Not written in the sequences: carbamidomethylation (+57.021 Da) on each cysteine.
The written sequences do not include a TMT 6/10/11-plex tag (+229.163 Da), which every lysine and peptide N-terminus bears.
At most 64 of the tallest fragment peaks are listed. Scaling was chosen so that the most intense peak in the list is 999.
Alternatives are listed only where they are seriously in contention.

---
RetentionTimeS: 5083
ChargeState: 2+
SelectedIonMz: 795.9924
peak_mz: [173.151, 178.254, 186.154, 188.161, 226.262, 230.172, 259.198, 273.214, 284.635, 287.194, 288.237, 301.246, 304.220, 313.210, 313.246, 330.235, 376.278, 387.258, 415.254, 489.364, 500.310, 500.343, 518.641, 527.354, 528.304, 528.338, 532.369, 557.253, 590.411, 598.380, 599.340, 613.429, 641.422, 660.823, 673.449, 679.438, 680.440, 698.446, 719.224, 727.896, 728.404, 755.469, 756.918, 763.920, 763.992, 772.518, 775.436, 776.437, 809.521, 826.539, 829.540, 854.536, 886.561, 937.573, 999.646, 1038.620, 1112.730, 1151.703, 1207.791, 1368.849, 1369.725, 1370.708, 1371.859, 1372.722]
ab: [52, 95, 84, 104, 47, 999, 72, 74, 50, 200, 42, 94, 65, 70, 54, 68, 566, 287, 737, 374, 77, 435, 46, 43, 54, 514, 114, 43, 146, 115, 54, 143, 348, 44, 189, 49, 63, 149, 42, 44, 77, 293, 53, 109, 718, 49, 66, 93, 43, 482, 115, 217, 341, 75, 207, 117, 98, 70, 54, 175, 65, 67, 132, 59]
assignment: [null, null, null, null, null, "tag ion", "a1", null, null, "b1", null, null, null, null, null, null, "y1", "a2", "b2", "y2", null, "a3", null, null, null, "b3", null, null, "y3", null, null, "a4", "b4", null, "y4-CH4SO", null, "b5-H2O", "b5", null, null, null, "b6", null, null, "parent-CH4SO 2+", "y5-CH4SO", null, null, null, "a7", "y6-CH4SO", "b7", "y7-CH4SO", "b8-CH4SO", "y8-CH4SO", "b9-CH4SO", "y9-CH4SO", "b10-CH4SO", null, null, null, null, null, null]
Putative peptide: GQIIGGVM(ox)TIK
Estimated probability: 99%
PTMs: oxidation on M8; Molecular formula: C65[13C]8H129N15[15N]2O19S; Calculated mass: 1589.9580 Da; Precursor mass error: +7.7 ppm; Intensity explained: 75%; Backbone bonds with an ion: 10 of 10; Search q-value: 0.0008; Species: Desulfitobacterium hafniense; Observed mass: 1589.970 Da; Order taken from the database: none

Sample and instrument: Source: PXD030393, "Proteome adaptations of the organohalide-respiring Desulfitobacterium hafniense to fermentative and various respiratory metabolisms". The specimen is from Desulfitobacterium hafniense DCB-2. Sample details: strain: DCB-2; material: cells; extract: OFF-Gel peptide fraction; fraction: 12. Proteolytic enzyme: trypsin. Tandem mass spectra were obtained on Orbitrap Fusion Lumos by means of HCD fragmentation.